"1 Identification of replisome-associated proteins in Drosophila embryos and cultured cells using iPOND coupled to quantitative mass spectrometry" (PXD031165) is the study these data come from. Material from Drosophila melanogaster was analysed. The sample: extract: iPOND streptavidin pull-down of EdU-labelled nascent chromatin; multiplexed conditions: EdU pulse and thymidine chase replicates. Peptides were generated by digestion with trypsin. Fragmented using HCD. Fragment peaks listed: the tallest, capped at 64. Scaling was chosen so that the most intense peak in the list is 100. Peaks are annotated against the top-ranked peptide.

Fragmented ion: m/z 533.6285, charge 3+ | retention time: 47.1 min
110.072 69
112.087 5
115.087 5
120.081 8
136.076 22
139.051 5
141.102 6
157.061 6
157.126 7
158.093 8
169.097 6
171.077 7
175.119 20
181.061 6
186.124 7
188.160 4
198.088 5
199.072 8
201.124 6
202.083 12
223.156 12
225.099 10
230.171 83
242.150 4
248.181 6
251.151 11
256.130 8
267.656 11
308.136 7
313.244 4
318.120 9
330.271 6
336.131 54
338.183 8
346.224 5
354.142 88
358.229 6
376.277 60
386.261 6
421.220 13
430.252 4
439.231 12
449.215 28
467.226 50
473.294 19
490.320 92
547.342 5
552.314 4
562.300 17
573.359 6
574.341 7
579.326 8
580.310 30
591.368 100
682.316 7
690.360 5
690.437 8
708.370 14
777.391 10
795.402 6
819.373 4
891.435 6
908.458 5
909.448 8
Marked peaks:
376.277 → y1
490.320 → y2
591.368 → y3
690.437 → y4
354.142 → b3
467.226 → b4
580.310 → b5
708.370 → b6
795.402 → b7
909.448 → b8
473.294 → y2-NH3
573.359 → y3-H2O
574.341 → y3-NH3
199.072 → b2-H2O
336.131 → b3-H2O
449.215 → b4-H2O
562.300 → b5-H2O
690.360 → b6-H2O
777.391 → b7-H2O
891.435 → b8-H2O
439.231 → a4
552.314 → a5
201.124 → int VT
202.083 → int SN
223.156 → int HI-CO
225.099 → int SH
242.150 → int LQ
251.151 → int HI
338.183 → int SHI
110.072 → immonium H
230.171 → tag ion
Rank 1: ESHILQSNVTNK(tmt)
Confidence: almost certain, 99%
Calculated mass: 1597.8627 Da | Error: +0.6 ppm | Matched intensity: 78% | Bond coverage: 9 of 11 | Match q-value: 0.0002 | Protein: LD12946p (MSBP, Q9VXM4) | Stretches of unproven order: E1-H3